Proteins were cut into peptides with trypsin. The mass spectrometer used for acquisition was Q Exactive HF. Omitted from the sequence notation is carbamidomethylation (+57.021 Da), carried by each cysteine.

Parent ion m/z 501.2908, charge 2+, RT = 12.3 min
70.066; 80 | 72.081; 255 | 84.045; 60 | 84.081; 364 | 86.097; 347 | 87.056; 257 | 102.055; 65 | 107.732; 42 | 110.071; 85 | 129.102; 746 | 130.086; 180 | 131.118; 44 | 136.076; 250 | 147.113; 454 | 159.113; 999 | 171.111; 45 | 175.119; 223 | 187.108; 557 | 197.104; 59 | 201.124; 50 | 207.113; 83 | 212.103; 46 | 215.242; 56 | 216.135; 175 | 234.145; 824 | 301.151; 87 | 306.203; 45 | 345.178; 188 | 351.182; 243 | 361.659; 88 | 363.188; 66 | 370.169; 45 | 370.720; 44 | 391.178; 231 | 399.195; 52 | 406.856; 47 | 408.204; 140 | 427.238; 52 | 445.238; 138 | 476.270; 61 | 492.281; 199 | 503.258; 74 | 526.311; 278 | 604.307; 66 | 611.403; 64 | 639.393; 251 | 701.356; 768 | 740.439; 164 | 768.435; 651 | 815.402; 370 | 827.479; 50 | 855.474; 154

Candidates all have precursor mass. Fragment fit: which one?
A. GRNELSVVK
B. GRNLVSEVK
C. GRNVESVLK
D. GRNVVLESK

D, which is GRNVVLESK. Matched b and y fragment ions: 2 for A, 2 for B, 3 for C and 9 for D.

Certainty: almost certain, 98%
Marked peaks: 234.145 y2 | 129.102 y1-H2O | 768.435 b7 | 147.113 y1 | 84.081 immonium K-NH3 | 86.097 immonium L/I | 526.311 b5 | 87.056 immonium N | 72.081 immonium V | 639.393 b6 | 492.281 prec-H2O^2 | 345.178 y3-H2O | 130.086 y1-NH3 | 216.135 y2-H2O | 740.439 a7 | 855.474 b8 | 363.188 y3 | 102.055 immonium E | 476.270 y4 | 84.045 immonium E-H2O | 197.104 b2-NH3 | 427.238 b4 | 827.479 a8